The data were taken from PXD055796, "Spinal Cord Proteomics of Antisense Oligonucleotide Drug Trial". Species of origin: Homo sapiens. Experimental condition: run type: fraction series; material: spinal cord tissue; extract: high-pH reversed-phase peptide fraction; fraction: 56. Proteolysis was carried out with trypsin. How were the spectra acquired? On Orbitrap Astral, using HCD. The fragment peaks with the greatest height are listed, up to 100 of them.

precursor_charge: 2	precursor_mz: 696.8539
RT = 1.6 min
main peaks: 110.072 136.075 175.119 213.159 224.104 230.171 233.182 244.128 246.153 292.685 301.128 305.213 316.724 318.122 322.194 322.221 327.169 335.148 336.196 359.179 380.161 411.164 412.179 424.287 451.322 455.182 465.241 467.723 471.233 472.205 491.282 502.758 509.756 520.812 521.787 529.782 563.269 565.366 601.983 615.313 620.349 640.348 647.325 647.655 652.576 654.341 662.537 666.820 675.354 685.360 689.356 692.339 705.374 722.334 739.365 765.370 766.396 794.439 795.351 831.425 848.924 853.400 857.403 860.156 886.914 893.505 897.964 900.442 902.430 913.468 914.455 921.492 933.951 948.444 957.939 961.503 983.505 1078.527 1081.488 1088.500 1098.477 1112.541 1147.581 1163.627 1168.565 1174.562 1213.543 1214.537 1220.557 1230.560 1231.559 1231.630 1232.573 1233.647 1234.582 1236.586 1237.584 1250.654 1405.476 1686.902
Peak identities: 175.119 (y1 +R); 335.148 (y2 +C(+57.02)); 472.205 (y3 +H); 739.365 (y6 +PAV); 902.430 (y7 +Y); 491.282 (b2 +(+304.21)-GE); 654.341 (b3 +Y); 921.492 (b6 +PAV); 529.782 (b7 2+ +H); 318.122 (y2-NH3); 455.182 (y3-NH3); 722.334 (y6-NH3); 893.505 (a6); 110.072 (imm H); 136.075 (imm Y); 305.213 (cleaved tag)
Candidate: (+304.21)-GEYPAVHC(+57.02)R
Estimated probability: 0.95
Theoretical neutral mass: 1391.6941 Da; Precursor error: -0.6 ppm; Backbone bonds with an ion: 5 of 8; Precursor neutral mass: 1391.693 Da; Stretches of unproven order: G1-E2, P4-V6